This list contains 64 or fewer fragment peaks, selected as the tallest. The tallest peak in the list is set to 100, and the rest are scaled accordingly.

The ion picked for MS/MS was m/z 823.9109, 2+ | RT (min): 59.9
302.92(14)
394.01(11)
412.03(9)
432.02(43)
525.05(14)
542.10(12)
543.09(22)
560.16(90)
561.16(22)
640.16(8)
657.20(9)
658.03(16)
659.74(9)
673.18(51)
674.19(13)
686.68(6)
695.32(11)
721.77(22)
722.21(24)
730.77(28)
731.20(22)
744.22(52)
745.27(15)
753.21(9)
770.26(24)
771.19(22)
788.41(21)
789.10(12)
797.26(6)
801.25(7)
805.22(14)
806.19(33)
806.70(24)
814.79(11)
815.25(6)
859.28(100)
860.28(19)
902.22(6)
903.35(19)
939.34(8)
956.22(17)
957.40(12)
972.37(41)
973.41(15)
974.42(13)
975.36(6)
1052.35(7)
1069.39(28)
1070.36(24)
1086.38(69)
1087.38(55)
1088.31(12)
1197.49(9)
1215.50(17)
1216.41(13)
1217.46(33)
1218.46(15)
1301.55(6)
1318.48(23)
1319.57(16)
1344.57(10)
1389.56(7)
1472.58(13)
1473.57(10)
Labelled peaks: y2 (302.92); y3 (432.02); y4 (560.16); y5 (673.18); y6 (744.22); y7 (859.28); y8 (972.37); y9 (1086.38); y10 (1217.46); y11 (1318.48); y11(2+) (659.74); y12 (1389.56); y12(2+) (695.32); y13(2+) (730.77); b6 (561.16); b9 (903.35); b12 (1215.50); b13 (1344.57); b14 (1472.58); y4-H2O (542.10); y11-NH3 (1301.55); b5-H2O (412.03); b7-H2O (657.20); b8-H2O (770.26); b10-H2O (956.22); b12-H2O (1197.49); b6-H2O or y4-NH3 (543.09); b11-H2O or y9-NH3 (1069.39); p-H2O(2+) (814.79); y5 iso1 (674.19); y6 iso1 (745.27); y7 iso1 (860.28); b10-H2O iso1 (957.40); y8 iso1 (973.41); b12 iso1 (1216.41); y10 iso1 (1218.46); y11 iso1 (1319.57); b14 iso1 (1473.57)
Sequence: SVAATMNLDALQEQR
P(correct): 0.99
Modified residues: none
Elemental formula: C67H115N21O25S
Calculated mass: 1645.8094 Da
Precursor mass error: -1.3 ppm
Share of listed intensity explained: 69%
Backbone bonds with an ion: 13 of 14
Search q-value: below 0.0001

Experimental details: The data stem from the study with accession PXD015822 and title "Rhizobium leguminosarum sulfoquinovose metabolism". The sample under study is from Rhizobium cf. leguminosarum. Experimental condition: material: whole cell lysate; treatment: sulfoquinovose. Proteolytic enzyme: trypsin. The measurements used LTQ Orbitrap Elite as the mass spectrometer and CID for fragmentation. Fragment m/z values are accurate only to about 0.5.